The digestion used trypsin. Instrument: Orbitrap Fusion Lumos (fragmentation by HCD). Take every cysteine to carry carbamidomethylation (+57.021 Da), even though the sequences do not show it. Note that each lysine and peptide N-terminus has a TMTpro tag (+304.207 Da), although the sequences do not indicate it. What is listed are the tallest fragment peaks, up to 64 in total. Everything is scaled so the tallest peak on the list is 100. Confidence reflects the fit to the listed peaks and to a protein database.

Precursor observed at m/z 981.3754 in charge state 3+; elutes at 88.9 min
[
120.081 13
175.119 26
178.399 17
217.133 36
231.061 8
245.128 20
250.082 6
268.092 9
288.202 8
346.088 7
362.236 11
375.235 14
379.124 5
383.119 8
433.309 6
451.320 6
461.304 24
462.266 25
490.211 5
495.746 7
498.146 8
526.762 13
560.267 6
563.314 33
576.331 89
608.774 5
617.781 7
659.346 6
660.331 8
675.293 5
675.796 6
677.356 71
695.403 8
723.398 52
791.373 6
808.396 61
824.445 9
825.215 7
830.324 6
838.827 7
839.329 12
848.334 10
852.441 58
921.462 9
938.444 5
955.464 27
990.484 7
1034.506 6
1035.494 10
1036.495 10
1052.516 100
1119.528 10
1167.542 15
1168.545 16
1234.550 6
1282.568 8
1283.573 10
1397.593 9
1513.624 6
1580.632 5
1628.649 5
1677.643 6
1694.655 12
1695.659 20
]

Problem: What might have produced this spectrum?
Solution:
1) GVDFES(ph)S(ph)EDDDDDPFMNTSSLR 0.90

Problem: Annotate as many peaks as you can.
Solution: {"y(9)+": 1052.516, "b(3)+": 576.331, "y(6)+": 677.356, "y(7)+": 808.396, "b(5)+": 852.441, "b(4)+": 723.398, "internal PF-CO": 217.133, "y(5)+": 563.314, "y(8)+": 955.464, "y(1)+": 175.119, "y(4)+": 462.266, "b(2)+": 461.304, "internal PF": 245.128, "y(10)+ iso1": 1168.545, "y(10)+": 1167.542, "y(3)+": 375.235, "y(9)++": 526.762, "immonium F": 120.081, "b(1)+": 362.236, "y(9)-NH3+ iso1": 1036.495, "y(9)-NH3+": 1035.494, "y(11)+ iso1": 1283.573, "y(12)+": 1397.593, "b(6)-H3PO4+": 921.462, "a(5)+": 824.445, "y(2)+": 288.202, "y(11)+": 1282.568, "a(4)+": 695.403, "internal DD": 231.061, "y(6)-NH3+": 660.331, "internal DDD": 346.088, "y(9)-H2O+": 1034.506, "y(7)-NH3+": 791.373, "y(6)-H2O+": 659.346, "a(2)+": 433.309, "internal PFMN": 490.211, "y(8)-NH3+": 938.444}